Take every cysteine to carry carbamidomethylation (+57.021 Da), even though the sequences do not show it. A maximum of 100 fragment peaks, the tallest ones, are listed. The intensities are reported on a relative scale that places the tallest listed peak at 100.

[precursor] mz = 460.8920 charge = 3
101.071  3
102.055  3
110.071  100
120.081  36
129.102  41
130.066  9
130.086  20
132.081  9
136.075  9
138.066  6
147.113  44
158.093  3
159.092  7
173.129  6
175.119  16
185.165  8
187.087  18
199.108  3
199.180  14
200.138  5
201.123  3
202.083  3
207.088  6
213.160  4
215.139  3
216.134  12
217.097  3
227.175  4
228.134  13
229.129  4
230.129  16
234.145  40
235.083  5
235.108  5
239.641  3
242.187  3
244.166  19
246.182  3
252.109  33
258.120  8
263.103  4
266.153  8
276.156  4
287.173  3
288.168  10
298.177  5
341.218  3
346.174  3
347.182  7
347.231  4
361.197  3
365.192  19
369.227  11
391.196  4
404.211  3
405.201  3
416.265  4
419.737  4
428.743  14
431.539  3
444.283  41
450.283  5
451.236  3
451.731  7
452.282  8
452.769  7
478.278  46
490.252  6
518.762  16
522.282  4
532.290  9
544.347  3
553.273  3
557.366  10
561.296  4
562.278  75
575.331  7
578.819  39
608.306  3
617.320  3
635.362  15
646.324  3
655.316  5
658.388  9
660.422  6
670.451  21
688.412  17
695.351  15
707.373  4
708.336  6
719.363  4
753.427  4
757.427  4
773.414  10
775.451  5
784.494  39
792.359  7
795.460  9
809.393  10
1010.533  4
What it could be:
#1 AWSGGIYDEARR, probability 99%
Modified residues: none; Chemical formula: C60H89N19O19; Error: -2.9 ppm; Backbone bonds with an ion: 8 of 11; Observed mass: 1379.654 Da; Stretches of unproven order: G5-I6, E9-R11
Interpreted peaks: {"102.06": "Imm-E", "136.08": "Imm-Y", "158.09": "y1-NH3", "159.09": "Imm-W", "175.12": "y1", "230.13": "a2", "258.12": "b2", "266.15": "y4²⁺", "405.20": "y6²⁺", "490.25": "y8²⁺", "518.76": "y9²⁺", "553.27": "y10-H2O²⁺", "562.28": "y10²⁺", "646.32": "y5", "655.32": "y11²⁺", "792.36": "y6-NH3", "809.39": "y6"}
Probably co-isolated: HNILPLSK/2 at m/z 461.28, with y1 147.11, y2 234.15, b2 252.11, y3 347.23, b3 365.19, y4 444.28, b4 478.28, y5 557.37, b5 575.33, y6 670.45, b6 688.41, y7 784.49

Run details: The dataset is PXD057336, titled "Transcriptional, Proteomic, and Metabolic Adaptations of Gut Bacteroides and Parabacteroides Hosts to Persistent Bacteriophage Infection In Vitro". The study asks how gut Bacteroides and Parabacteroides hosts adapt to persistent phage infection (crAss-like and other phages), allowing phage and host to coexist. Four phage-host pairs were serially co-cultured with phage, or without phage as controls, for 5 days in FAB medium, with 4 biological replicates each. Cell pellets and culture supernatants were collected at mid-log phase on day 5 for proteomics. Digestion protease: trypsin. The mass spectrometer used was Orbitrap Exploris 480, with HCD as the fragmentation method.